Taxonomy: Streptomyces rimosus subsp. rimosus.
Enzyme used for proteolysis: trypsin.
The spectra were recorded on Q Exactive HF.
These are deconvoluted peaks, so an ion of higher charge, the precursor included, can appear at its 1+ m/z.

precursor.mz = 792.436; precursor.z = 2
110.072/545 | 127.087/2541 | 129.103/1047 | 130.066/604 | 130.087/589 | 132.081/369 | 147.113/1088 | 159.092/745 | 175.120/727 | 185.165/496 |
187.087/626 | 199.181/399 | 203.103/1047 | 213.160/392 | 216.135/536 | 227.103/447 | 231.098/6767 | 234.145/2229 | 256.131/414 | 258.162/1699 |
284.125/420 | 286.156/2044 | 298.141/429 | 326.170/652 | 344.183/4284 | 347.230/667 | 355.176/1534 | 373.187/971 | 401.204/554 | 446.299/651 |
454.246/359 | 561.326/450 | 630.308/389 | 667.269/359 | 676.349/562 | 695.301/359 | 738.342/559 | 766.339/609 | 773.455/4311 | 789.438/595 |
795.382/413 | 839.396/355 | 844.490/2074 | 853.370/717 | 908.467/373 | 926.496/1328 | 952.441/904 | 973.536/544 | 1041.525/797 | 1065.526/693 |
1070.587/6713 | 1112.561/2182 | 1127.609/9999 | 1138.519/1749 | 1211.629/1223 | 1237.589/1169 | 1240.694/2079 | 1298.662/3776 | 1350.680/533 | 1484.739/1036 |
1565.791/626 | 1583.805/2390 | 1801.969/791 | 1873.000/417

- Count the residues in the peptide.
  15 residues in total.

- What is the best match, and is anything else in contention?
  TELLGPEAPLTLSSR
ID confidence: confident, 99%
Other possibilities: none in contention

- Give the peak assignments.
  175.12 y1, 203.10 a2, 227.10 internal-PE, 231.10 b2, 284.13 internal-GPE, 298.14 internal-PEA, 326.17 b3-H2O, 344.18 b3, 773.46 y7, 844.49 y8, 908.47 b9, 973.54 y9, 1070.59 y10, 1127.61 y11, 1240.69 y12

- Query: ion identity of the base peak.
  The ion y11 accounts for m/z 1127.609: the last 11 residues (GPEAPLTLSSR), charge 1+.

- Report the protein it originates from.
  NB-ARC domain protein (SRIMR7_12925, A0ABY3YYC4), residues 679 to 693.

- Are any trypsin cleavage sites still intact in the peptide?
  Zero.